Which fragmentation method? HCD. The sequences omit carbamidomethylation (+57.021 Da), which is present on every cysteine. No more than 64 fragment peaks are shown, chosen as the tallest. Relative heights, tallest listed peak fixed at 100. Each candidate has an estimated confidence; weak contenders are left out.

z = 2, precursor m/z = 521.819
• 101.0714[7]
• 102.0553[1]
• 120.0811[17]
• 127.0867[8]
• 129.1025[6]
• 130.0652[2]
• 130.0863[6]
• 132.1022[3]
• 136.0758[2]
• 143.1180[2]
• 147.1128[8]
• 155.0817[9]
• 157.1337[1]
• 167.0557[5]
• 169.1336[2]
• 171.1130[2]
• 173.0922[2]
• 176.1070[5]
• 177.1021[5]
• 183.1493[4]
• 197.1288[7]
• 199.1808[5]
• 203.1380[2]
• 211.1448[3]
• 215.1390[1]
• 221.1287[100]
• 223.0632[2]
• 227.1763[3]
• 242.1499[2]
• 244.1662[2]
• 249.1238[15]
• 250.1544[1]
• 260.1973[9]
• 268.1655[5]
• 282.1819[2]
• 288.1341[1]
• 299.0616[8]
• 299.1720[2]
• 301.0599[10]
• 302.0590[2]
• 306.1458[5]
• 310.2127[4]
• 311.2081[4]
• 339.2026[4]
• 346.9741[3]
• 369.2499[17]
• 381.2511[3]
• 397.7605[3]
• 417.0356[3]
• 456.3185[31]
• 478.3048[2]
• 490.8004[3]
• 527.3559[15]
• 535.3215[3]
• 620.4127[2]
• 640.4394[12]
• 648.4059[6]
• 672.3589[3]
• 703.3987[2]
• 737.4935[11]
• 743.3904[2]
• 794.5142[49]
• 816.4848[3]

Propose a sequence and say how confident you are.
1. TFGPLAPVIK [secure]

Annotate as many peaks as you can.
221.1287 = a2 | 794.5142 = y8 | 456.3185 = y4 | 120.0811 = F immonium | 369.2499 = y7^2 | 527.3559 = y5 | 249.1238 = b2 | 640.4394 = y6 | 737.4935 = y7 | 260.1973 = y2 | 155.0817 = int(GP) | 147.1128 = y1 | 127.0867 = int(GP-CO) | 197.1288 = int(PV) | 129.1025 = y1-H2O | 130.0863 = y1-NH3 | 306.1458 = b3 | 268.1655 = int(GPL) | 310.2127 = int(PVI) | 183.1493 = int(PL-CO) | 339.2026 = int(GPLA) | 211.1448 = int(PL) | 381.2511 = int(LAPV) | 397.7605 = y8^2 | 169.1336 = int(PV-CO) | 282.1819 = int(PLA) | 478.3048 = int(PLAPV) | 288.1341 = b3-H2O